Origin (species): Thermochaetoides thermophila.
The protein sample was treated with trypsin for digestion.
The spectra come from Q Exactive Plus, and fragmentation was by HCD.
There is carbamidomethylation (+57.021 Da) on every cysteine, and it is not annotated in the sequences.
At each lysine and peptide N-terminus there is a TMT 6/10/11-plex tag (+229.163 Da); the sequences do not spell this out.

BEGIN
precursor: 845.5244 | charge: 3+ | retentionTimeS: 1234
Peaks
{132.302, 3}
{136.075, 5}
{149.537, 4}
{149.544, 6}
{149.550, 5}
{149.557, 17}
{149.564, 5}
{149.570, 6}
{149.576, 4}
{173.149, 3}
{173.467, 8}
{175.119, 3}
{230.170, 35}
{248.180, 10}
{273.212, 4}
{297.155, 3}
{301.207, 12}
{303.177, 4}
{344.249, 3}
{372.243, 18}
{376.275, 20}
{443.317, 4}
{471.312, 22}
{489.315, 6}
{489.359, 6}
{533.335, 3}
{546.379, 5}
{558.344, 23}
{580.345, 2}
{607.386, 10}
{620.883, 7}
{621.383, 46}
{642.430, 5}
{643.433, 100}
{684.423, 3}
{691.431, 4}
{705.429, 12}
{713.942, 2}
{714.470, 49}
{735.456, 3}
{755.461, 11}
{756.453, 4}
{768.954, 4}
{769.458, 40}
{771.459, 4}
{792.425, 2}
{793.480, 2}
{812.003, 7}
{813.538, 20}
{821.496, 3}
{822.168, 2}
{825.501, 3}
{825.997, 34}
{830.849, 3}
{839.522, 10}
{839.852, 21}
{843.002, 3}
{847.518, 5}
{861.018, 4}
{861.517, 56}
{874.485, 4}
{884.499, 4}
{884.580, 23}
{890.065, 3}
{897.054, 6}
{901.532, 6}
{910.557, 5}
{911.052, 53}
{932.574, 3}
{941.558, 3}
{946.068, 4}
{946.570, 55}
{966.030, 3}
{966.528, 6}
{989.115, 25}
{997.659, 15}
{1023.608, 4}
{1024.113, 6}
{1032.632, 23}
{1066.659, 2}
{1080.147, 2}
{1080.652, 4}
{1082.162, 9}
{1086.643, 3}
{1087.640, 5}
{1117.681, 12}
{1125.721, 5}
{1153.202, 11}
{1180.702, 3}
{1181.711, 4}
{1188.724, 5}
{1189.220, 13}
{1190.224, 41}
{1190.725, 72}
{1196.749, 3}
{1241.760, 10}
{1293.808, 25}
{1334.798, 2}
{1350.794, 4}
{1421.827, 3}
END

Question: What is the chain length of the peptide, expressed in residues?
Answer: Its length is 19 residues.

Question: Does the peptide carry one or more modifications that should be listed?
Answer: Negative.

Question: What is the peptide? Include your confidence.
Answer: AAVSPTQKPAQLAVAPGLK
P(correct): 0.99

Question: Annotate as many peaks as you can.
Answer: 376.275 (y1); 489.359 (y2); 546.379 (y3); 643.433 (y4); 714.470 (y5); 813.538 (y6); 884.580 (y7); 997.659 (y8); 1125.721 (y9); 1196.749 (y10); 1293.808 (y11); 890.065 (y13++); 989.115 (y15++); 1032.632 (y16++); 1082.162 (y17++); 1117.681 (y18++); 301.207 (b1); 372.243 (b2); 471.312 (b3); 558.344 (b4); 884.499 (b7); 1241.760 (b8); 621.383 (b8++); 705.429 (b10++); 769.458 (b11++); 825.997 (b12++); 861.517 (b13++); 911.052 (b14++); 946.570 (b15++); 1023.608 (b17++); 1080.147 (b18++); 1024.113 (y16-NH3++); 273.212 (a1); 344.249 (a2); 443.317 (a3); 839.522 (parent-H2O+++); 839.852 (parent-NH3+++); 297.155 (int PAQ); 580.345 (int PAQLAV); 684.423 (int PTQK); 230.170 (cleaved tag); 1080.652 (b18++ iso1)

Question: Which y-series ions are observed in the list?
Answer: y1, y2, y3, y4, y5, y6, y7, y8, y9, y10, y11, y13, y15, y16, y17 and y18.

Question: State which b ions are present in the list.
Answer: b1, b2, b3, b4, b7, b8, b10, b11, b12, b13, b14, b15, b17 and b18.